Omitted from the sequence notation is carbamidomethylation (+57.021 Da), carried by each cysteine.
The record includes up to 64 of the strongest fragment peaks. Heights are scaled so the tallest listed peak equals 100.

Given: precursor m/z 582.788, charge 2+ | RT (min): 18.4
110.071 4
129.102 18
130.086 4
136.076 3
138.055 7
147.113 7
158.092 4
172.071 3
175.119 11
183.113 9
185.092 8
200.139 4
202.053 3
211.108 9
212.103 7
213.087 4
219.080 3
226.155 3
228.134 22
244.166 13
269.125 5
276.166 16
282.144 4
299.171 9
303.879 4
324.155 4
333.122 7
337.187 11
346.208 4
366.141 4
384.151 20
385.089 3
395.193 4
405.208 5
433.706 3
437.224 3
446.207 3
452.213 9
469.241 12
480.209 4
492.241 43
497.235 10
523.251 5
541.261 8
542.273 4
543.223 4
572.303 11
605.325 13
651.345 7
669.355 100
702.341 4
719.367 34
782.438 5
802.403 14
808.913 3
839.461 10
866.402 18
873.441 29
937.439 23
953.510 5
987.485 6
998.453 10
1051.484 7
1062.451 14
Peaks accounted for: 158.09 y1-17, 175.12 y1, 200.14 a2, 211.11 b2-17, 228.13 b2, 276.17 y2, 282.14 b3-17, 299.17 b3, 333.12 int. NAM(+15.99), 405.21 y3, 433.71 y7^2, 446.21 b4, 492.24 y4, 543.22 b5-17, 605.33 y5, 702.34 y6-17, 719.37 y6, 802.40 y7-64, 866.40 y7, 873.44 y8-64, 937.44 y8, 987.49 y9-64, 1051.48 y9
Proposed sequence: LNAM(+15.99)NISETR (99%)
Modifications: oxidation on M4
Calculated monoisotopic mass: 1163.5605 Da
Matched intensity: 44%
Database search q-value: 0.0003
Protein: Nebulin-related-anchoring protein (NRAP, Q86VF7)
Residues: 1019-1028
Order taken from the database: none

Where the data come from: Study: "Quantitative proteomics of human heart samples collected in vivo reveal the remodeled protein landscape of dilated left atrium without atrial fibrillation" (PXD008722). Origin (species): Homo sapiens. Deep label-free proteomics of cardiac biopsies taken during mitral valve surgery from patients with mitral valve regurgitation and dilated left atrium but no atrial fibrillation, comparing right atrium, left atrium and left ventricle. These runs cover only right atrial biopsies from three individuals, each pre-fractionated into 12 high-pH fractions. Sample details: material: right atrium biopsy; clinical group: mitral valve regurgitation; fraction: 7. The protease here was trypsin. Instrument used: Q Exactive. Fragmentation used: HCD.